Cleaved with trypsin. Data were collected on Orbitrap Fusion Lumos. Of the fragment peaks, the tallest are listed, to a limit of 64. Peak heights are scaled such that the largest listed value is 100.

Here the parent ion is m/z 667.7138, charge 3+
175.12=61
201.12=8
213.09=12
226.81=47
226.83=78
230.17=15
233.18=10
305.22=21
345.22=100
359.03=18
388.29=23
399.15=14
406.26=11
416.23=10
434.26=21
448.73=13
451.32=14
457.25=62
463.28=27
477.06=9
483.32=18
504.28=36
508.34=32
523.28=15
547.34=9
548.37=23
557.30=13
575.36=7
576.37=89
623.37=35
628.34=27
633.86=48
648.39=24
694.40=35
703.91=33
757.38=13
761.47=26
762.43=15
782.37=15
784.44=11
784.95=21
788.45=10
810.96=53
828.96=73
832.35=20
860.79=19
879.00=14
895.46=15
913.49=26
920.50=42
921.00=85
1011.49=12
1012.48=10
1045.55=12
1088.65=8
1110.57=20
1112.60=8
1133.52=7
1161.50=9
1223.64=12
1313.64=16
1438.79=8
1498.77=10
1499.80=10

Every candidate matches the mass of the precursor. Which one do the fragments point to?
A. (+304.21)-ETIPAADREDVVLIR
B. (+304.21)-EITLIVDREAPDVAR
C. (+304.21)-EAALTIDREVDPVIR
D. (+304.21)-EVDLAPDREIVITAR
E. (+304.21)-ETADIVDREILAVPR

Select B ((+304.21)-EITLIVDREAPDVAR). Count of matched b and y ions: 4 for A, 14 for B, 3 for C, 3 for D and 3 for E.

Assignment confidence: near certain, 99%
Ion assignments:
y3: 345.22
b12^2: 828.96
y8^2: 457.25
y1: 175.12
y6: 628.34
y8: 913.49
b4: 761.47
b3: 648.39
cleaved tag: 305.22
b1: 434.26
y5: 557.30
y7: 757.38
y8-17^2: 448.73
y9-17: 1011.49
y11-17: 1223.64
a1: 406.26
y14^2: 784.44
b2: 547.34
b7: 1088.65